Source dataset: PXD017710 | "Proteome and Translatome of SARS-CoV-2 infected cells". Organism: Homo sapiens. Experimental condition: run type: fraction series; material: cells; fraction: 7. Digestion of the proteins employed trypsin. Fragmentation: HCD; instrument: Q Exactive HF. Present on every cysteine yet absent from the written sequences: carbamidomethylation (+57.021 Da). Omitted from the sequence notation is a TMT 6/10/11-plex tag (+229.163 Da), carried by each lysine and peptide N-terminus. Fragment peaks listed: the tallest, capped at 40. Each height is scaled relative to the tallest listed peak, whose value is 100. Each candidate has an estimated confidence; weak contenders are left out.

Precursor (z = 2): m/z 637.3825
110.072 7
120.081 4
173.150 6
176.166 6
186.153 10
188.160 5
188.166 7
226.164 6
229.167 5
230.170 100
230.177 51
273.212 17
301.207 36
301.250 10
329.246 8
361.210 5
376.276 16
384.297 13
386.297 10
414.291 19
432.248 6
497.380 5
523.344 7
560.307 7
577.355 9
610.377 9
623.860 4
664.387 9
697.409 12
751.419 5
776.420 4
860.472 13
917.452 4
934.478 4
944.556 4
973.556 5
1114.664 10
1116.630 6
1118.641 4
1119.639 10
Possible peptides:
  AIYSSFK	99%
Mods: only the fixed ones
Elemental formula: C55[13C]8H98N10[15N]2O15
Theoretical neutral mass: 1272.7484 Da
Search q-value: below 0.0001
Source protein: Kin of IRRE-like protein 1 (KIRREL1, Q96J84)
Residues: 570-576
Taxon: Homo sapiens
Measured neutral mass: 1272.750 Da
Matched peaks:
imm(F) 120.081
whole tag 230.170
a1 273.212
b1 301.207
y1 376.276
a2 386.297
b2 414.291
y2 523.344
b3 577.355
y3 610.377
b4 664.387
y4 697.409
b5 751.419
y5 860.472
y6 973.556